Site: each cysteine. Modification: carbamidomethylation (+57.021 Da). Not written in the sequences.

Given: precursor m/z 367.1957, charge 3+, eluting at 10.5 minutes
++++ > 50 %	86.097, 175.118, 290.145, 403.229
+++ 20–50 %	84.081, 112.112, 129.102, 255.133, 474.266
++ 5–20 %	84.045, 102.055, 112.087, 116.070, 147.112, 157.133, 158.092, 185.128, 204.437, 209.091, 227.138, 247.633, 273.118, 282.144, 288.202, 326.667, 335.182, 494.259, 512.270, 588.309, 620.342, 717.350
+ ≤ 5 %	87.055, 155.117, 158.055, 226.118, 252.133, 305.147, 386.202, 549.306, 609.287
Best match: [+26.0157]-LDKENAIDR (confidence 45%); [+26.0157]-LDKENALDR (confidence 45%)
The I/L forms fit the peaks equally well.
Marked peaks under the best match: 84.045 = E-H2O immonium; 84.081 = K-NH3 immonium; 86.097 = L/I immonium; 87.055 = N immonium; 102.055 = E immonium; 112.087 = R-NH3 immonium; 112.112 = a1; 157.133 = internal-AI-CO; 158.092 = y1-NH3; 175.118 = y1; 185.128 = internal-AI; 227.138 = a2; 247.633 = b4-H2O^2; 255.133 = b2; 273.118 = y2-NH3; 290.145 = y2; 305.147 = b5-NH3^2; 386.202 = y3-NH3; 403.229 = y3; 474.266 = y4; 494.259 = b4-H2O; 512.270 = b4; 588.309 = y5; 609.287 = b5-NH3; 717.350 = y6

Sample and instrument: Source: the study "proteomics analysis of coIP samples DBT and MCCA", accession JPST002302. Species: Mus musculus. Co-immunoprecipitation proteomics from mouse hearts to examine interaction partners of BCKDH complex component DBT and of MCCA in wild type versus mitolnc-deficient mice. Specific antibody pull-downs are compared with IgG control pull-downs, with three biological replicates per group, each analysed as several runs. Conditions of this sample: genotype: wild type; treatment: anti-MCCA antibody pull-down. Proteolysis was carried out with trypsin. The fragmentation method was HCD, and the measurements were made on Q Exactive.